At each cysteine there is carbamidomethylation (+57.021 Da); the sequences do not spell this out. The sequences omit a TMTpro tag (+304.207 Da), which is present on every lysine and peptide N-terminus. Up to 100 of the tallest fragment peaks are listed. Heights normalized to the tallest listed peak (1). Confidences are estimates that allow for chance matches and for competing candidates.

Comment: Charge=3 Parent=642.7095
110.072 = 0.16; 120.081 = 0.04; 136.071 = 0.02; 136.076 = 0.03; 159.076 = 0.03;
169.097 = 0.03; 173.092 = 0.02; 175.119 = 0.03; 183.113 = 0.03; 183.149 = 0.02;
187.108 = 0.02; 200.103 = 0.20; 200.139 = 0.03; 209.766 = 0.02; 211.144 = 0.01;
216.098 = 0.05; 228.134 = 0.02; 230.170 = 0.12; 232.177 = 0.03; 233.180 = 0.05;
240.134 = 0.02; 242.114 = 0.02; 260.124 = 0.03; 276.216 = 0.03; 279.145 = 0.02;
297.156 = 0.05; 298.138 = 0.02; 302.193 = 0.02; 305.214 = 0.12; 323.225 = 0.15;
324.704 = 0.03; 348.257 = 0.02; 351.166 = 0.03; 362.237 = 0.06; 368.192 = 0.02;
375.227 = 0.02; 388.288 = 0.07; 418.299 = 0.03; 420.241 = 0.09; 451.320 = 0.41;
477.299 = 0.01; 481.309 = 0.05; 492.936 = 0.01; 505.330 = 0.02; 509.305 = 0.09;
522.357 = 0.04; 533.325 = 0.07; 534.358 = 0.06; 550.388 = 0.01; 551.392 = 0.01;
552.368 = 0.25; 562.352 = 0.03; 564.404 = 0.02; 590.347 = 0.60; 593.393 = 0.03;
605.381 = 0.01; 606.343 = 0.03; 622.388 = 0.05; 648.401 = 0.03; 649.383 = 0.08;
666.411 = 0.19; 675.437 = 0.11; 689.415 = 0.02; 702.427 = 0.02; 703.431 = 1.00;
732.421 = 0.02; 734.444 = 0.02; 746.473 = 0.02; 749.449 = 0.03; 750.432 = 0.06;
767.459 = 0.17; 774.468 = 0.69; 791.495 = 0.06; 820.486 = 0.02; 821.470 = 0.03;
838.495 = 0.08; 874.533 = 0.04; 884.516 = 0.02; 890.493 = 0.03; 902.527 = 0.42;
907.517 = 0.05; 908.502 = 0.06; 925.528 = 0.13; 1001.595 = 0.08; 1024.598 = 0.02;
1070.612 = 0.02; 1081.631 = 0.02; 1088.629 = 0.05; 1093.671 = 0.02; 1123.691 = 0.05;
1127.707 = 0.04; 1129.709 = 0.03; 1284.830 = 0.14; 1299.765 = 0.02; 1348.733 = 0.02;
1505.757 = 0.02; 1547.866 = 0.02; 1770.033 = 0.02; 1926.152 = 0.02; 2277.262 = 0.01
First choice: DLGLAQVSATNTK
Confidence: almost certain, 99%
Modifications: only the fixed ones; Formula: C71[13C]14H146N18[15N]4O27; Calculated mass: 1925.1079 Da; Error: -0.6 ppm; Bonds covered: 12 of 12; Species: Python bivittatus; Order taken from the database: none
Marked peaks: int. SA at 159.076, int. VS-18 at 169.097, int. AT at 173.092, int. VS at 187.108, int. AQ at 200.103, int. QV-28 at 200.139, int. TN at 216.098, int. QV at 228.134, int. SAT-18 at 242.114, int. SAT at 260.124, intact tag at 305.214, y3-18^2 at 324.704, y4-18^2 at 375.227, b1 at 420.241, y1 at 451.320, a2 at 505.330, b2 at 533.325, y2-18 at 534.358, y2 at 552.368, a3 at 562.352, b3 at 590.347, y3-18 at 648.401, y3-17 at 649.383, y3 at 666.411, a4 at 675.437, b4 at 703.431, a5 at 746.473, y4-18 at 749.449, y4-17 at 750.432, y4 at 767.459, b5 at 774.468, y5-18 at 820.486, y5-17 at 821.470, y5 at 838.495, a6 at 874.533, b6-18 at 884.516, b6 at 902.527, y6-18 at 907.517, y6-17 at 908.502, y6 at 925.528, b7 at 1001.595, y7 at 1024.598, b8-18 at 1070.612, b8 at 1088.629

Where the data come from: Sampled organism(s): Python bivittatus. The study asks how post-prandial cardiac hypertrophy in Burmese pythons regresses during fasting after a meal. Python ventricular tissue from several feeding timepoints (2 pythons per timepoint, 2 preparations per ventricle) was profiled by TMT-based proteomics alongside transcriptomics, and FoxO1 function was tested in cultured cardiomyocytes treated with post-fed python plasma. The proteins had been digested by trypsin. For these measurements the instrument was Q Exactive HF-X. Note that fragments of known charge are reported as if singly charged.